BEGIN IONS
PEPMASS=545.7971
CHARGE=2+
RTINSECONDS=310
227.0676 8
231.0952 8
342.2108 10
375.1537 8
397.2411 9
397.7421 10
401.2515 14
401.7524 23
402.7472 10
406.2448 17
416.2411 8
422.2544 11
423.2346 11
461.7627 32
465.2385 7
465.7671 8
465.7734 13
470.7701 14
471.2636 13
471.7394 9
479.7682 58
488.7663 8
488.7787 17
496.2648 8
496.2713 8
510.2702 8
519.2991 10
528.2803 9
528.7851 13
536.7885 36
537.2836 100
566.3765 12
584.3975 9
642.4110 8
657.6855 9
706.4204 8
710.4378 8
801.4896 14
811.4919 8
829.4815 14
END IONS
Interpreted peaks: y9²⁺ 496.26 | b5 584.40 | b8 829.48 | b9²⁺ 479.77 | b5-H2O 566.38 | b7-H2O 710.44 | b8-H2O 811.49 | b8-H2O²⁺ 406.24 | b9-H2O²⁺ 470.77 | b9-NH3²⁺ 471.26 | a8 801.49 | parent-H2O²⁺ 536.79 | parent-NH3²⁺ 537.28 | internal TE 231.10 | internal GSTE 375.15
Rank 1: VRSKIGSTEN, 90%
Chemical formula: C44H79N15O17
Calculated monoisotopic mass: 1089.5778 Da
Mass error: +1.7 ppm
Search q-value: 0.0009
Protein: Microtubule-associated protein tau (Mapt, P10637)
Location: 548-557
Residues the ladder does not order: R2-I5, G6-T8

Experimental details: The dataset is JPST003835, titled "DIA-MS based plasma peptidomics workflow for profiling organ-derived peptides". Species sampled: Mus musculus. Conditions of this sample: material: kidney; extract: endogenous peptide extract. Keep in mind that nobody digested this sample with a protease before measuring it. The mass spectrometer was timsTOF HT.